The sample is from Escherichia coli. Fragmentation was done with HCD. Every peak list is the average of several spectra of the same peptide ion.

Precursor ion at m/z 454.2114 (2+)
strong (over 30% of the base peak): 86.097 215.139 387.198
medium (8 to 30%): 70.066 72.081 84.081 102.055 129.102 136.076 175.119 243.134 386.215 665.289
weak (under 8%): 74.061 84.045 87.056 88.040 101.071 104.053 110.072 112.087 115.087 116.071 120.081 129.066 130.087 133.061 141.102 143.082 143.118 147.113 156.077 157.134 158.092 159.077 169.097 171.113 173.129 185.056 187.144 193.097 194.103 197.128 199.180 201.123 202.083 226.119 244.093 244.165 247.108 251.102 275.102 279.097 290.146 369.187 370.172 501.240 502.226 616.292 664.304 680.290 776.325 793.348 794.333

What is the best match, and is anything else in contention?
#1 LEYDPN(deam)R: 99%

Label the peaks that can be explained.
immonium P at 70.066, immonium E-H2O at 84.045, immonium L/I at 86.097, immonium D at 88.040, immonium E at 102.055, immonium R-NH3 at 112.087, immonium Y at 136.076, y1-NH3 at 158.092, y1 at 175.119, a2 at 215.139, b2 at 243.134, int YD-CO at 251.102, int YD at 279.097, y2 at 290.146, y3-H2O at 369.187, y3-NH3 at 370.172, y3 at 387.198, y4 at 502.226, y5 at 665.289, y6-H2O at 776.325, y6 at 794.333

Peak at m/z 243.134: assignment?
The ion observed at m/z 243.134 is b2. It represents the first 2 residues (LE), charge 1+.